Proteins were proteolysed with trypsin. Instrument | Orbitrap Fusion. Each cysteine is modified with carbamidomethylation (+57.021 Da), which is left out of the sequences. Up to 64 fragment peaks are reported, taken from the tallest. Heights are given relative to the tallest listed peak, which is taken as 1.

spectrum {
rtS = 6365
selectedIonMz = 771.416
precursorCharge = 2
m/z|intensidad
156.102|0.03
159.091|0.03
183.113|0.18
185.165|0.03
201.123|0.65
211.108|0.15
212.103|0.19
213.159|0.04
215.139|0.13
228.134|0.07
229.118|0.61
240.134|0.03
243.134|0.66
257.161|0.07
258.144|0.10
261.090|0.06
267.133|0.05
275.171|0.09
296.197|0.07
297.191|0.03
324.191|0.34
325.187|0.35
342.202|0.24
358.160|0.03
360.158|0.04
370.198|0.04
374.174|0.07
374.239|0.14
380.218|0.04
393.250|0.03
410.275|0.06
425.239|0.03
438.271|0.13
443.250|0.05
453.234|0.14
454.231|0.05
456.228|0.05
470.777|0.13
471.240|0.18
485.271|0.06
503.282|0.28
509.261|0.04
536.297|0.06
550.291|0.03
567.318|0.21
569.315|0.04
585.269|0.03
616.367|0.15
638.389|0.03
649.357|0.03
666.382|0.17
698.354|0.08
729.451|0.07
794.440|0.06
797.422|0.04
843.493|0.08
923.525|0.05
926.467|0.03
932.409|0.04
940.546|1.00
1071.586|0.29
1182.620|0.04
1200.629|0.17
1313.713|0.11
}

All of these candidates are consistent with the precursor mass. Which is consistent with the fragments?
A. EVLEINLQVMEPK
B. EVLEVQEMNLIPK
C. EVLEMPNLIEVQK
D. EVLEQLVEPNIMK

C fits best. Matched fragment ions of the b and y series: 7 for A, 7 for B, 16 for C and 7 for D.

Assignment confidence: 99%
Explained peaks: internal-VL-CO at 185.17; a2 at 201.12; b2-H2O at 211.11; internal-PN at 212.10; internal-VL at 213.16; internal-LE-CO at 215.14; internal-NL at 228.13; b2 at 229.12; internal-LE at 243.13; y2-H2O at 257.16; y2-NH3 at 258.14; internal-EM at 261.09; y2 at 275.17; b3-H2O at 324.19; internal-PNL at 325.19; b3 at 342.20; internal-LEM at 374.17; y3 at 374.24; internal-PNLI at 438.27; a4 at 443.25; b4-H2O at 453.23; internal-MPNL at 456.23; y8(2+) at 470.78; b4 at 471.24; y4-H2O at 485.27; y4 at 503.28; y9(2+) at 536.30; y5 at 616.37; internal-PNLIEV at 666.38; y6 at 729.45; y7 at 843.49; y8-NH3 at 923.53; b8 at 926.47; y8 at 940.55; y9 at 1071.59; y10-H2O at 1182.62; y10 at 1200.63; y11 at 1313.71